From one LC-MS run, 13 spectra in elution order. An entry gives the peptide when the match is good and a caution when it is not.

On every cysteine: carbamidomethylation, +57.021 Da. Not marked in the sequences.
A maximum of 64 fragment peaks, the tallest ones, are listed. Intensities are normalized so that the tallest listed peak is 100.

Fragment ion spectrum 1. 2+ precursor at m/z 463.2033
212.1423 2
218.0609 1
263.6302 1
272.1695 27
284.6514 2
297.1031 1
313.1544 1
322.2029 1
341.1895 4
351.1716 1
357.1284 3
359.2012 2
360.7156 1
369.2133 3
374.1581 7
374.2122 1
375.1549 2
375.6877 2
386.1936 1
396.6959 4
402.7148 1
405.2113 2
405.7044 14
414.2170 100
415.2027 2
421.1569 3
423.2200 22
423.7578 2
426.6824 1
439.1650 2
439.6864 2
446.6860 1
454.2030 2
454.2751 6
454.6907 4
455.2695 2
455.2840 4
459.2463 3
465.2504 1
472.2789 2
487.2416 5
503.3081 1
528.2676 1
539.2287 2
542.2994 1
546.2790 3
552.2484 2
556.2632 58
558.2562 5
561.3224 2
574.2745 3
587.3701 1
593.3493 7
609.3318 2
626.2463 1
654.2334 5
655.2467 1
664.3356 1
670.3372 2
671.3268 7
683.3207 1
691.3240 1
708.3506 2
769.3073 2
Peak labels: 272.17 (y2), 439.17 (y3), 552.25 (y4), 708.35 (y5), 218.06 (b2), 374.16 (b3), 487.24 (b4), 654.23 (b5), 341.19 (y3-H3PO4), 421.16 (y3-H2O), 454.28 (y4-H3PO4), 691.32 (y5-NH3), 357.13 (b3-NH3), 556.26 (b5-H3PO4), 459.25 (a4), 626.25 (a5), 414.22 (p-H3PO4++), 454.20 (p-H2O++), 454.69 (p-NH3++)
Proposed peptide: GCRLS[Phospho]PR
Estimated confidence: very strong
Runners-up: none in contention
Observed mass: 924.392 Da

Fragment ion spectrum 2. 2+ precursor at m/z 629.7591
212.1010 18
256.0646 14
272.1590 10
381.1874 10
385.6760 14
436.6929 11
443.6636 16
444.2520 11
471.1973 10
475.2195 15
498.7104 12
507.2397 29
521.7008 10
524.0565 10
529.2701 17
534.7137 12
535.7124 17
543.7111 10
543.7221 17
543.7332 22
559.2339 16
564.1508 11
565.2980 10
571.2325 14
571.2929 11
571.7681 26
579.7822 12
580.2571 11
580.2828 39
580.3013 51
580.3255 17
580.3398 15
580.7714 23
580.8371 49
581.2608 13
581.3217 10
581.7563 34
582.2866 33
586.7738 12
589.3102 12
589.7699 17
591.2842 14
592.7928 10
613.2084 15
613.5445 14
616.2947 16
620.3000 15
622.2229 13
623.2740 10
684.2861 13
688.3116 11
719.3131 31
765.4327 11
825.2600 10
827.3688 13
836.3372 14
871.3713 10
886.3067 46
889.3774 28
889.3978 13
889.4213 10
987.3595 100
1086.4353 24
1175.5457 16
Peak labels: 507.24 (y5), 719.31 (y7), 886.31 (y8), 443.66 (y8++), 987.36 (y9), 1086.44 (y10), 543.72 (y10++), 272.16 (b3), 889.40 (y9-H3PO4), 534.71 (y10-H2O++), 580.77 (p-H3PO4++)
Proposed peptide: TAVTS[Phospho]PDGSSEK
Estimated confidence: strong
Runners-up: none in contention
Observed mass: 1257.504 Da

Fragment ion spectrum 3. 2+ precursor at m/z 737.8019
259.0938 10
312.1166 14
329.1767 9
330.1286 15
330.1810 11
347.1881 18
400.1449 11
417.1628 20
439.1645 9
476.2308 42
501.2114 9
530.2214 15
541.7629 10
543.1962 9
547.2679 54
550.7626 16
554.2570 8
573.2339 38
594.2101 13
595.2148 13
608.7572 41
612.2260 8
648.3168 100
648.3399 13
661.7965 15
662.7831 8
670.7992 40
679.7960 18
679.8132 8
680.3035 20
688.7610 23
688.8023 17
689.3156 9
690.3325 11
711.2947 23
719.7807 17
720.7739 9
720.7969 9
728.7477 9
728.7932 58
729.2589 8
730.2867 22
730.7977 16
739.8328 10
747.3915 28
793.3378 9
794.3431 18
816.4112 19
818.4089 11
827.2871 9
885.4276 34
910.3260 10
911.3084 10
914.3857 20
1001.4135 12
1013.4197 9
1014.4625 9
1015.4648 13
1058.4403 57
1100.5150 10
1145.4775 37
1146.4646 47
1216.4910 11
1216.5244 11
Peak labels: 347.19 (y3), 476.23 (y4), 547.27 (y5), 648.32 (y6), 747.39 (y7), 914.39 (y8), 1001.41 (y9), 501.21 (y9++), 1058.44 (y10), 1145.48 (y11), 573.23 (y11++), 1216.52 (y12), 608.76 (y12++), 259.09 (b2), 330.13 (b3), 417.16 (b4), 827.29 (b8), 329.18 (y3-H2O), 816.41 (y8-H3PO4), 312.12 (b3-H2O), 543.20 (b6-H2O), 910.33 (b9-H2O), 688.80 (p-H3PO4++), 728.79 (p-H2O++)
Proposed peptide: EEASGSS[Phospho]VTAEEAK
Estimated confidence: very strong
Runners-up: none in contention
Observed mass: 1473.589 Da

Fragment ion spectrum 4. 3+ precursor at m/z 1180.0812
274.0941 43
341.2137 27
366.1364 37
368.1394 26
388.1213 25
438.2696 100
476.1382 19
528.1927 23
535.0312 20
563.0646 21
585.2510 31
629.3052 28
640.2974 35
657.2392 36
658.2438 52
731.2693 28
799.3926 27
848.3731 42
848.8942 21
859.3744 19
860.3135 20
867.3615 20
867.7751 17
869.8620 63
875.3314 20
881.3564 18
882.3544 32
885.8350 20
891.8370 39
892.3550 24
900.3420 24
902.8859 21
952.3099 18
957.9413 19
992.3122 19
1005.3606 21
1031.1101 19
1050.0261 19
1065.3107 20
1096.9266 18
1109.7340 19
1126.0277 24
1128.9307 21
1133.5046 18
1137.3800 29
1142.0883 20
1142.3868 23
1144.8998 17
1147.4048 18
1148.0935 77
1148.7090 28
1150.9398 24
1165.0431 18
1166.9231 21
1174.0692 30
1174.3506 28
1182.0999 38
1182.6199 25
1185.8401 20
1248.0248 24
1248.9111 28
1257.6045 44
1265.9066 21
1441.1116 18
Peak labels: 341.21 (y3), 438.27 (y4), 867.78 (y14++), 1137.38 (y28+++), 585.25 (b5), 1005.36 (y17-H3PO4++), 1147.40 (p-H3PO4+++), 1174.07 (p-H2O+++)
Proposed peptide: KEPDDSRDEDEDEDESS[Phospho]EEDS[Phospho]EDEEPPPK
Estimated confidence: very weak
Runners-up: KEPDDSRDEDEDEDES[Phospho]S[Phospho]EEDSEDEEPPPK (very weak); KEPDDSRDEDEDEDES[Phospho]SEEDS[Phospho]EDEEPPPK (very weak); KEPDDS[Phospho]RDEDEDEDES[Phospho]SEEDSEDEEPPPK (very weak)
These differ only in where the modification sits.
Observed mass: 3537.222 Da

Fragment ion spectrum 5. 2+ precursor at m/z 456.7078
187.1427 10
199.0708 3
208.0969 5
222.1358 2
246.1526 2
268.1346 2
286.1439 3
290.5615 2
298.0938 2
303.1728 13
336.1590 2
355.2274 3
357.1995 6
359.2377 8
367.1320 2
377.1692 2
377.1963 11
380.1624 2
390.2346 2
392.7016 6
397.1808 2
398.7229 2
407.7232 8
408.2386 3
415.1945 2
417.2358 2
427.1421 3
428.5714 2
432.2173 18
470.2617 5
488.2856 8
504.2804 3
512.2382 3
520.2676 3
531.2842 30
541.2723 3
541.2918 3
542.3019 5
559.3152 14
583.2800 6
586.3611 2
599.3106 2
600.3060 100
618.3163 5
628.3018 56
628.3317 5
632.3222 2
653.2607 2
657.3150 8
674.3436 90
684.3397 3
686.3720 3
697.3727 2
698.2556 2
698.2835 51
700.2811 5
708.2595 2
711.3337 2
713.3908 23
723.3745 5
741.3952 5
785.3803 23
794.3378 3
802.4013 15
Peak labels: 303.17 (y2), 432.22 (y3), 531.28 (y4), 698.28 (y5), 415.19 (y3-NH3), 600.31 (y5-H3PO4), 713.39 (y6-H3PO4), 794.34 (y6-NH3), 357.20 (y6-H3PO4++), 397.18 (y6-H2O++), 187.14 (a2), 407.72 (p-H3PO4++)
Proposed peptide: TLS[Phospho]VEQR
Estimated confidence: very strong
Runners-up: none in contention
Observed mass: 911.401 Da

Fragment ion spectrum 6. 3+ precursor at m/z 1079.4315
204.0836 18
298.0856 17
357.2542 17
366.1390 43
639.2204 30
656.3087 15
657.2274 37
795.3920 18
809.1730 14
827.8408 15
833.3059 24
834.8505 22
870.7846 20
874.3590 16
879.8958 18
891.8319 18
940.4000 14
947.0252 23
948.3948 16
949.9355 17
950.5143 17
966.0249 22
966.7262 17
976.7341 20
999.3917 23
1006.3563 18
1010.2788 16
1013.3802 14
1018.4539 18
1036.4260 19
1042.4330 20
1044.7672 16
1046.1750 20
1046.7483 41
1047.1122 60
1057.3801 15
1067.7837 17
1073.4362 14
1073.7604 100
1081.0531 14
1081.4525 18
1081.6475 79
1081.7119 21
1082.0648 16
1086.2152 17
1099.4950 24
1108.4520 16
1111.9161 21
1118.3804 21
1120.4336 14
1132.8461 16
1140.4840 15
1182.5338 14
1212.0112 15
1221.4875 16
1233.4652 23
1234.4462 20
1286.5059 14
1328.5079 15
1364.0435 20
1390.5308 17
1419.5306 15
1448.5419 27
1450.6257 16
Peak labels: 891.83 (y16++), 1419.53 (y26++), 1073.44 (p-H2O+++), 1073.76 (p-NH3+++)
Proposed peptide: ELVGDTGSQEGDHEPSGSETEEDTSSS[Phospho]PHR
Estimated confidence: very weak
Runners-up: ELVGDTGSQEGDHEPSGSETEEDTS[Phospho]SSPHR (very weak); ELVGDTGSQEGDHEPSGS[Phospho]ETEEDTSSSPHR (very weak); ELVGDTGSQEGDHEPSGSETEEDTSS[Phospho]SPHR (very weak)
These differ only in where the modification sits.
Observed mass: 3235.273 Da

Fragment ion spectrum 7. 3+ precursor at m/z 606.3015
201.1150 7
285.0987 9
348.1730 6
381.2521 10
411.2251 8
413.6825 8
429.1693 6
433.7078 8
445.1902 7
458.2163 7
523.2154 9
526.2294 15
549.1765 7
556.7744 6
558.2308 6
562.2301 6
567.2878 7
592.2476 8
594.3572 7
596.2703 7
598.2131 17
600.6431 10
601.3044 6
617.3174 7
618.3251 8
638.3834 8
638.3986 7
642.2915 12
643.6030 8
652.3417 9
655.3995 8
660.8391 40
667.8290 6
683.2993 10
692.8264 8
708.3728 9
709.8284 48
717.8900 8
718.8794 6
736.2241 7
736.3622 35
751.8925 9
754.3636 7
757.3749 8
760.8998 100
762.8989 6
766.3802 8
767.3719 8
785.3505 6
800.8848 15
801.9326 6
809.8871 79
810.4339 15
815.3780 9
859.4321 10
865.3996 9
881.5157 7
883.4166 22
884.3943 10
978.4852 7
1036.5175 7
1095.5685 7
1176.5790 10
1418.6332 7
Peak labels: 526.23 (y4), 736.36 (y6), 865.40 (y7), 978.49 (y8), 1418.63 (y12), 709.83 (y12++), 766.38 (y13++), 809.89 (y14++), 859.43 (y15++), 638.38 (y6-H3PO4), 617.32 (y11-H3PO4++), 660.84 (y12-H3PO4++), 757.37 (y13-H2O++), 760.90 (y14-H3PO4++), 800.88 (y14-H2O++), 810.43 (y15-H3PO4++), 381.25 (b4-H2O), 600.64 (p-NH3+++)
Proposed peptide: VVSISSEHLEPIT[Phospho]PTK
Estimated confidence: moderate
Runners-up: VVSISSEHLEPITPT[Phospho]K (very weak)
These differ only in where the modification sits.
Observed mass: 1815.883 Da

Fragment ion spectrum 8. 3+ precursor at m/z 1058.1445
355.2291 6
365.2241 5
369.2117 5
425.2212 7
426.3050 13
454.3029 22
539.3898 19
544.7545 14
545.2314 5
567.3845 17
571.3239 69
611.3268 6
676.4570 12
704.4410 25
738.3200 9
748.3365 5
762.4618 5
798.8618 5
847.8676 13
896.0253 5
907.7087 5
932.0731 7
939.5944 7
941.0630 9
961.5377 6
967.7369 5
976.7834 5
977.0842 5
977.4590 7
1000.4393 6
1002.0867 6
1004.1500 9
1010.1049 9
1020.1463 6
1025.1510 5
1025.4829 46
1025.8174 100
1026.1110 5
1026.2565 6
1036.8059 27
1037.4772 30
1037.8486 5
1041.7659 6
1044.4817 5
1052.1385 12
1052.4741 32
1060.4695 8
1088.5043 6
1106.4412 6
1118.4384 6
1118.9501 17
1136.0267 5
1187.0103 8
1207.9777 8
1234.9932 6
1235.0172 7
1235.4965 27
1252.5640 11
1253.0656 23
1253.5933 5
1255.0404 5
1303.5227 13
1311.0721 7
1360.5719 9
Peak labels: 571.32 (y5), 738.32 (y6), 1088.50 (y9), 544.75 (y9++), 1106.44 (y18++), 1234.99 (y21++), 1303.52 (y22++), 355.23 (b4), 454.30 (b5), 567.38 (b6), 704.44 (b7), 961.54 (b10), 1311.07 (y23-H3PO4++), 1252.56 (b23-H3PO4++), 426.31 (a5), 539.39 (a6), 1025.48 (p-H3PO4+++), 1036.81 (p-CH4SO+++), 1052.14 (p-H2O+++), 1052.47 (p-NH3+++), 425.22 (int(PPMV)), 1025.82 (p-H3PO4+++ isotope), 1253.07 (b23-H3PO4++ isotope)
Proposed peptide: LGLAVIHGEAQCTELDM[Oxidation]DDGRHS[Phospho]PPMVK
Estimated confidence: strong
Runners-up: none in contention
Observed mass: 3171.412 Da

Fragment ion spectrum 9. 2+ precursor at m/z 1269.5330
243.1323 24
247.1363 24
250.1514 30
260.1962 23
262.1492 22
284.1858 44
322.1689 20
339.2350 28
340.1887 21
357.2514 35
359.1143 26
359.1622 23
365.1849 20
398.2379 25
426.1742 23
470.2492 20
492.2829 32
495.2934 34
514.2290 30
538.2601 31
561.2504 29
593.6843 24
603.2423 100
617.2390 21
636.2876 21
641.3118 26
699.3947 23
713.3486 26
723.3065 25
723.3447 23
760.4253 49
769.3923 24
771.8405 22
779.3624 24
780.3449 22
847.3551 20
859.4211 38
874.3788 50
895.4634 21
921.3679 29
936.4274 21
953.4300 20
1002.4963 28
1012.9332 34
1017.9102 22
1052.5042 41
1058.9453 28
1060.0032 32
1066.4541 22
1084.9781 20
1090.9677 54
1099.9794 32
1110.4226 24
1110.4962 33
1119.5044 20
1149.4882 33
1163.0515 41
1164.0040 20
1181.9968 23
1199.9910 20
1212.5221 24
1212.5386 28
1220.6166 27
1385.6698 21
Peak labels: 260.20 (y2), 357.25 (y3), 538.26 (y4), 779.36 (y7), 953.43 (y9), 847.36 (y15++), 243.13 (b2), 340.19 (b3), 339.24 (y3-H2O), 1017.91 (y18-NH3++), 1090.97 (b20-H3PO4++)
Proposed peptide: EIPFNEDPNPNT[Phospho]HSSGPST[Phospho]PLK
Estimated confidence: very weak
Runners-up: EIPFNEDPNPNT[Phospho]HSS[Phospho]GPSTPLK (very weak); EIPFNEDPNPNT[Phospho]HSSGPS[Phospho]TPLK (very weak); EIPFNEDPNPNT[Phospho]HS[Phospho]SGPSTPLK (very weak)
These differ only in where the modification sits.
Observed mass: 2537.051 Da

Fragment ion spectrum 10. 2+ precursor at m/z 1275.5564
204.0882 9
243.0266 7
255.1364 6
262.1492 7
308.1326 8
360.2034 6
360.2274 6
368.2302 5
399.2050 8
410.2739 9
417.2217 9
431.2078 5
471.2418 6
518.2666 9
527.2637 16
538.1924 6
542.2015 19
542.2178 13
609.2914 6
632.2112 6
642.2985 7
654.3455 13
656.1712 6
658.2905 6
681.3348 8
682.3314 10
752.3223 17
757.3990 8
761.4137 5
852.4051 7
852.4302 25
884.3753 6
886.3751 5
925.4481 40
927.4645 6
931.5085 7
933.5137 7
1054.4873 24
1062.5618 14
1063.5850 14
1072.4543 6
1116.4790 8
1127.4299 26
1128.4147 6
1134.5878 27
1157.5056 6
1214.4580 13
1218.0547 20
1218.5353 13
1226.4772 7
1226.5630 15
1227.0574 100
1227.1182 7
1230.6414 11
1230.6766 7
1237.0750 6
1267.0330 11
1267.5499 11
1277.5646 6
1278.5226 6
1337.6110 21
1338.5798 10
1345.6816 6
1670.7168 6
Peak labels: 262.15 (y2), 399.21 (y3), 527.26 (y4), 642.30 (y5), 852.43 (y7), 1062.56 (y9), 1230.64 (y11), 1226.56 (p-H3PO4++), 1267.03 (p-NH3++)
Proposed peptide: S[Phospho]TLQDSDEYSNPAPLPLDQHSR
Estimated confidence: moderate
Runners-up: STLQDSDEYS[Phospho]NPAPLPLDQHSR (very weak); STLQDS[Phospho]DEYSNPAPLPLDQHSR (very weak); STLQDSDEY[Phospho]SNPAPLPLDQHSR (very weak)
These differ only in where the modification sits.
Observed mass: 2549.098 Da

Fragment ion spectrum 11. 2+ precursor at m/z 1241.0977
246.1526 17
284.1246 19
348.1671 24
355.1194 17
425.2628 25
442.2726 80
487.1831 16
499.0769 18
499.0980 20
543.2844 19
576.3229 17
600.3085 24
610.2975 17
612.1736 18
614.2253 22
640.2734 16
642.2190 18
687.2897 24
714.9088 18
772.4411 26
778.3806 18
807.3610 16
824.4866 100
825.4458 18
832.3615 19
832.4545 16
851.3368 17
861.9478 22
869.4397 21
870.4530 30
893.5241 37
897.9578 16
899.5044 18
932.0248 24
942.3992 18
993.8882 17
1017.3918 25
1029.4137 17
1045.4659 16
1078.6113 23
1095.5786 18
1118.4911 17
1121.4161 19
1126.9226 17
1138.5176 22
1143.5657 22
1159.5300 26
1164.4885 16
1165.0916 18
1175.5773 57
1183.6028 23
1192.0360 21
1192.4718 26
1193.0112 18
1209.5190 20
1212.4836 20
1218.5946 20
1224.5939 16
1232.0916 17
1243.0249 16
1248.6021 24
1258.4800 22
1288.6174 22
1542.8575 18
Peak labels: 246.15 (y2), 442.27 (y4), 824.49 (y8), 1175.58 (y11), 869.44 (y17++), 897.96 (y18++), 687.29 (b7), 893.52 (y9-H3PO4), 1542.86 (y16-H3PO4), 1118.49 (b12-H2O), 1288.62 (b14-H2O), 1232.09 (p-H2O++)
Proposed peptide: LSEGEGNGPPPTVAPSS[Phospho]PSVVPVAR
Estimated confidence: moderate
Runners-up: LSEGEGNGPPPTVAPS[Phospho]SPSVVPVAR (very weak)
These differ only in where the modification sits.
Observed mass: 2480.181 Da

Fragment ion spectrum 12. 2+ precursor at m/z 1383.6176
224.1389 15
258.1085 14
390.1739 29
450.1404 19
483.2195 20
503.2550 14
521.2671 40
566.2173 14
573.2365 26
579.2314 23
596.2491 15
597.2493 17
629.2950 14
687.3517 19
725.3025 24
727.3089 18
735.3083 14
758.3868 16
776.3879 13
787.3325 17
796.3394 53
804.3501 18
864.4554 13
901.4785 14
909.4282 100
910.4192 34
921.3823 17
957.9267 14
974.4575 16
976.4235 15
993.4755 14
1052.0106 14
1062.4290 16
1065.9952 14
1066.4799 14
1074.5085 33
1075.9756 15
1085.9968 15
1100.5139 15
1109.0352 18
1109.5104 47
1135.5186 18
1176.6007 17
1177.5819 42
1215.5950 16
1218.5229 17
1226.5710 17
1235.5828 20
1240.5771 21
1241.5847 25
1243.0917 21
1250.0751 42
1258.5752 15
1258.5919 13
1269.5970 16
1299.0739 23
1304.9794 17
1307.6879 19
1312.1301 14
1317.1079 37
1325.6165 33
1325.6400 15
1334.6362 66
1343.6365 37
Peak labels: 596.25 (y4), 725.30 (y5), 796.34 (y6), 909.43 (y7), 1176.60 (y10), 1074.51 (y19++), 1218.52 (b12), 1086.00 (b21++), 579.23 (y4-NH3), 1066.00 (y19-NH3++), 1109.04 (y20-H3PO4++), 521.27 (b6-H3PO4), 776.39 (b9-H3PO4), 787.33 (b15-NH3++), 1334.64 (p-H3PO4++)
Proposed peptide: IGPPSS[Phospho]PSATDKEENPAVLAENCFR
Estimated confidence: moderate
Runners-up: IGPPS[Phospho]SPSATDKEENPAVLAENCFR (very weak)
These differ only in where the modification sits.
Observed mass: 2765.221 Da

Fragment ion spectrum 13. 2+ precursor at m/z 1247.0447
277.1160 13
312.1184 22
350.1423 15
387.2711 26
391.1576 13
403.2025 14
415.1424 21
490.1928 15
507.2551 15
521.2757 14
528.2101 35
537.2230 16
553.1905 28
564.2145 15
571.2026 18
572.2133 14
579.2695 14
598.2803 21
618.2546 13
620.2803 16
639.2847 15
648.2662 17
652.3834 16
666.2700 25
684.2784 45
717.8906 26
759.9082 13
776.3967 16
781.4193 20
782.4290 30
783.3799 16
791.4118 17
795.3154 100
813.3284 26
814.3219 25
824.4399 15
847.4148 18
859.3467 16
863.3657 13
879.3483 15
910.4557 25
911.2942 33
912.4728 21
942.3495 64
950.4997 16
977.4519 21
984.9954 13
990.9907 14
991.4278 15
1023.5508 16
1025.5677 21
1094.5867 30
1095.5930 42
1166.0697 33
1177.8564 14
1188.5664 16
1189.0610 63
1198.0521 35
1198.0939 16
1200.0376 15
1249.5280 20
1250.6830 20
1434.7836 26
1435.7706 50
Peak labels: 387.27 (y3), 652.38 (y6), 781.42 (y7), 1023.55 (y9), 1094.59 (y10), 1250.68 (y12), 1434.78 (y14), 717.89 (y14++), 415.14 (b4-NH3), 911.29 (b8-NH3), 1198.09 (p-H3PO4++)
Proposed peptide: QESSS[Phospho]SLEMPSGVALEEGAHVLR
Estimated confidence: weak
Runners-up: QESSSS[Phospho]LEMPSGVALEEGAHVLR (very weak); QESS[Phospho]SSLEMPSGVALEEGAHVLR (very weak); QES[Phospho]SSSLEMPSGVALEEGAHVLR (very weak)
These differ only in where the modification sits.
Observed mass: 2492.075 Da

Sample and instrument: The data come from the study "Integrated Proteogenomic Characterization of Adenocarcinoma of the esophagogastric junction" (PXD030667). Sampled organism(s): Homo sapiens. Cleaved with trypsin. Instrument of acquisition: autoflex.